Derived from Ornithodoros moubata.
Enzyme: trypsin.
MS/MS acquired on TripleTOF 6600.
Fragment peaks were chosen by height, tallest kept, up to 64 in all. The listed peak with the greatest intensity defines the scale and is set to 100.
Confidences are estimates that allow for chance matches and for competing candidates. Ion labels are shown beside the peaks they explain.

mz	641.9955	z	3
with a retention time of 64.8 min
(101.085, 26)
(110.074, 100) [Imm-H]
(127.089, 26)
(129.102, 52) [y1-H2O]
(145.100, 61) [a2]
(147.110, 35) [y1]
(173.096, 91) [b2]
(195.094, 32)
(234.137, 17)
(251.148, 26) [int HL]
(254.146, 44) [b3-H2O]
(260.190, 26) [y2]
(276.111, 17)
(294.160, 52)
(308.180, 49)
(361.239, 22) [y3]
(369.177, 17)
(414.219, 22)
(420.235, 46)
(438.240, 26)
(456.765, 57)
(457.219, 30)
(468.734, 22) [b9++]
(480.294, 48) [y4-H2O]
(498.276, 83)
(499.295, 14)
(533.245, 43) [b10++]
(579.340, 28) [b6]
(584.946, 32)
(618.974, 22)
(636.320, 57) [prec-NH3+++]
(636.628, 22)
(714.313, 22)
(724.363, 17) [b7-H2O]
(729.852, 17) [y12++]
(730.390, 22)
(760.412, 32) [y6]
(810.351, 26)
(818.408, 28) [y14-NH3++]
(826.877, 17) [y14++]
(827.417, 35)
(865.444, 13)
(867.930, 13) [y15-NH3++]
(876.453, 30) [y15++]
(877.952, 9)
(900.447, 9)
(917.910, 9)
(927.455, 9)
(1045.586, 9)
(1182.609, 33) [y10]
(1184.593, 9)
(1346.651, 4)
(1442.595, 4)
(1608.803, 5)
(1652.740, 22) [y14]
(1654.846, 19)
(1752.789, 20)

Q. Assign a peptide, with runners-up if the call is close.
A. ATVGHLYHGEVFDHTLK - 99%